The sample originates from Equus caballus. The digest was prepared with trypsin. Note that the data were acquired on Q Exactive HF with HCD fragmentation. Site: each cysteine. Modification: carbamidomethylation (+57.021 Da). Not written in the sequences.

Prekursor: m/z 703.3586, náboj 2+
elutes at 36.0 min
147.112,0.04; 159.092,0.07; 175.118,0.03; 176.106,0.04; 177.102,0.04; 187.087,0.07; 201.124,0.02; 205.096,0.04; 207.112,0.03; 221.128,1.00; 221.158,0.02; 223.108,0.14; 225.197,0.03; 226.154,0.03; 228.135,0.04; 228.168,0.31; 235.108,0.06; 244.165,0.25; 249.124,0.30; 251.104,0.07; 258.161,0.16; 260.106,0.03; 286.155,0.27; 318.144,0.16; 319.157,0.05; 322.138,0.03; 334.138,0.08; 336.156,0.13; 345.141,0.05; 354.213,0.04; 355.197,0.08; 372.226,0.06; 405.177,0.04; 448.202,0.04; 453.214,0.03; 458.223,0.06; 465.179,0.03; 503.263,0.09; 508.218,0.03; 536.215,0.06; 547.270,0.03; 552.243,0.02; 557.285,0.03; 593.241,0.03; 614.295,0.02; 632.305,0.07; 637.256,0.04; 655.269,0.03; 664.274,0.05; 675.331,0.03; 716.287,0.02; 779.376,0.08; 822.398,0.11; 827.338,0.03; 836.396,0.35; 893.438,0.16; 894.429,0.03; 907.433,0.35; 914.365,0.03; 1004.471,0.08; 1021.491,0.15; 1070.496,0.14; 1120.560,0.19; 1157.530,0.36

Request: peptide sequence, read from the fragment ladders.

Precursor m/z 703.3586 at 2+ works out to 1404.703 Da neutral mass.

y ions: C-terminus first, starting mass water plus a proton (19.018):
y1 147.112: +128.094 = K
y3 319.157: +172.045 = a gap, perhaps D + G
y4 448.202: +129.045 = E
y5 547.270: +99.068 = V
y6 675.331: +128.061 = Q
y7 822.398: +147.067 = F
y8 893.438: +71.040 = A
y9 1021.491: +128.053 = Q
y10 1120.560: +99.069 = V
Last y ion to MH+: 285.15 = a gap, perhaps E + R, or V + W

So far the sequence reads (285.15 Da)VQAFQVE(172.045 Da)K, with masses in place of the unread parts.

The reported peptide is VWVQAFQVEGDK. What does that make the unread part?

- VW: calculated 285.148, observed 285.15
- GD: calculated 172.048, observed 172.045
Total: 1404.704 Da calculated, 1404.703 Da from the precursor.

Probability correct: 0.99
Peak labels: y1 (147.112), y3 (319.157), y4 (448.202), y5 (547.270), y6 (675.331), y7 (822.398), y8 (893.438), y9 (1021.491), y10 (1120.560), b2 (286.155), y9-NH3 (1004.471), a2 (258.161), W immonium (159.092)
Likely interfering peptide: TFSYAGFEMQPK, 2+, precursor 703.33. Ions: y2 (244.165), b2 (249.124), b3 (336.156), y3 (372.226), y4 (503.263), y5 (632.305), y6 (779.376), y7 (836.396), y8 (907.433), y9 (1070.496), y10 (1157.530)